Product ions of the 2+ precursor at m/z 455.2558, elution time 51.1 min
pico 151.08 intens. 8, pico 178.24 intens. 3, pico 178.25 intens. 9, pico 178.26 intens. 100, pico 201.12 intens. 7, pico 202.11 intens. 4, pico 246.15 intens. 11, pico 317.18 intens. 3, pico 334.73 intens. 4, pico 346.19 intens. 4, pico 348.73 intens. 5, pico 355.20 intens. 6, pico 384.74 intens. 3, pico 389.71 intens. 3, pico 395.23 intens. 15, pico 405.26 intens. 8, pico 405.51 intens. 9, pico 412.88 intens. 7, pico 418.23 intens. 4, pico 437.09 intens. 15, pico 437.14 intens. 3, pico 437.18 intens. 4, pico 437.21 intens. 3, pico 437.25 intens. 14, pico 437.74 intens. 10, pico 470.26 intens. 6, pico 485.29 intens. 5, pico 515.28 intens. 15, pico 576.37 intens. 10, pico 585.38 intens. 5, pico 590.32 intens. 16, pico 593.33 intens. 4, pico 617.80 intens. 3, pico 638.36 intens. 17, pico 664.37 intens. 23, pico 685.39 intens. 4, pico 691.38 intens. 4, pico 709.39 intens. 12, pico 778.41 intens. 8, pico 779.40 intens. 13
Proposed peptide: ISPPPTANL (0.99)
Molecular formula: C41H68N10O13; Calculated monoisotopic mass: 908.4967 Da; Backbone bonds with an ion: 6 of 8; Taxon: Homo sapiens; Neutral mass: 908.497 Da
Explained peaks: 246.15 y_2; 317.18 y_3; 418.23 y_4; 515.28 y_5; 709.39 y_7; 201.12 b_2; 395.23 b_4; 593.33 b_6; 664.37 b_7; 778.41 b_8; 691.38 y_7-H2O; 779.40 y_8-NH3

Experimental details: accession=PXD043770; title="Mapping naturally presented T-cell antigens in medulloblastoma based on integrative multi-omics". Biological source: Homo sapiens. The sample: material: brain tumor tissue; clinical group: medulloblastoma; extract: HLA class I immunoprecipitation (W6/32). Enzyme: none (no digestion step). Instrument used: Orbitrap Fusion Lumos. Fragmentation used: CID.